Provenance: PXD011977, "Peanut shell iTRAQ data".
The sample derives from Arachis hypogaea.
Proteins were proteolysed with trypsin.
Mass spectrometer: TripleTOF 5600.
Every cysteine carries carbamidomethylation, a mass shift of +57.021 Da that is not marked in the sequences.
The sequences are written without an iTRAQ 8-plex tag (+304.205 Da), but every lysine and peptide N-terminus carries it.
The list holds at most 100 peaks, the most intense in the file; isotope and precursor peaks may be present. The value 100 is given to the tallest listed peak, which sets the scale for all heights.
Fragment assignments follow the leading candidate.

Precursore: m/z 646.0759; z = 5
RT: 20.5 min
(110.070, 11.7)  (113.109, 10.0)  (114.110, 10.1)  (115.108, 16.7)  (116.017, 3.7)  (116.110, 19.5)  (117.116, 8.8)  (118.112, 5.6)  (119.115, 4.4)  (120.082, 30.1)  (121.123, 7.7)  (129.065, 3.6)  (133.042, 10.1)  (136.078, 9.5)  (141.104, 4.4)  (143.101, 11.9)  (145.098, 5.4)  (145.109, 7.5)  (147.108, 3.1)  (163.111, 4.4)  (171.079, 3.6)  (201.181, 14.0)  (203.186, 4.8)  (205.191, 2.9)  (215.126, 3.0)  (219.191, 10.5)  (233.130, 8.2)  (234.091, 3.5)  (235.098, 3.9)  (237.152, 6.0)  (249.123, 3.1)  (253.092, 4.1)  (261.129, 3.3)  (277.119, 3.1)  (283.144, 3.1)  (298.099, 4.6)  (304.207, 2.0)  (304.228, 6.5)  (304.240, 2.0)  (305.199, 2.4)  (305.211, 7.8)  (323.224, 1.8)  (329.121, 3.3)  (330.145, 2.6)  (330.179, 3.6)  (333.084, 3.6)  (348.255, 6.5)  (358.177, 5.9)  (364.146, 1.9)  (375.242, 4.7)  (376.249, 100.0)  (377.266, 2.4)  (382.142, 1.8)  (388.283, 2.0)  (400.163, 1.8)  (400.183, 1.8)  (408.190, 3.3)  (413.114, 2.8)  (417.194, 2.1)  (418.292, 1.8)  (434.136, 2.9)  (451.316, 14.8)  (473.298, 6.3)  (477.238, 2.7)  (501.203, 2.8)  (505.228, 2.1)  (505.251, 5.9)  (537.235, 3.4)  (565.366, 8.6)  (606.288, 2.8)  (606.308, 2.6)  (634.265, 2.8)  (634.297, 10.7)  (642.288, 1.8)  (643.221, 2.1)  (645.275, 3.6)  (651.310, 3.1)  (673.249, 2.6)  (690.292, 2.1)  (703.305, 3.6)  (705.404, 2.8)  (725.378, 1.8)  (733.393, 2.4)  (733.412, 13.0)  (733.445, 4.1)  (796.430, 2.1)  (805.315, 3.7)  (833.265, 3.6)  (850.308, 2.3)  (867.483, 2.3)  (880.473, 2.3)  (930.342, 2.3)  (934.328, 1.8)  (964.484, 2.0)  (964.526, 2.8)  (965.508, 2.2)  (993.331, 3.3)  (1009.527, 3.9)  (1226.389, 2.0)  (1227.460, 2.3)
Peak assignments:
| m/z | ion |
|---|---|
| 451.316 | y1 |
| 565.366 | y2 |
| 725.378 | y3 |
| 796.430 | y4 |
| 867.483 | y5 |
| 964.526 | y6 |
| 376.249 | b1 |
| 473.298 | b2 |
| 733.412 | b4 |
| 880.473 | b5 |
| 1009.527 | b6 |
| 348.255 | a1 |
| 329.121 | internal CPA |
| 333.084 | internal CGD |
| 358.177 | internal PPY |
| 364.146 | internal DTF |
| 400.163 | internal FDH |
| 408.190 | internal PYF |
| 434.136 | internal TCGD |
| 501.203 | internal TFDH |
| 505.251 | internal PPYF |
| 537.235 | internal PYFE |
| 110.070 | Imm-H |
| 133.042 | Imm-C(cam) |
| 136.078 | Imm-Y |
| 305.211 | intact tag |
| 113.109 | reporter ion |
| 114.110 | reporter ion |
| 115.108 | reporter ion |
| 116.110 | reporter ion |
| 117.116 | reporter ion |
| 118.112 | reporter ion |
| 119.115 | reporter ion |
| 121.123 | reporter ion |
Shortlist:
  APPYFECTCGDTFDHCPAACNK (prob. 0.99)
Modifications: only the fixed ones
Molecular formula: C124[13C]14H204N36[15N]2O43S4
Matched intensity: 54%
Bond coverage: 11 of 21
Protein: Bowman-Birk type proteinase inhibitor B-II (P01067)
Protein positions: 15-36
Organism: Arachis hypogaea
Residues the ladder does not order: P3-Y4, C7-C16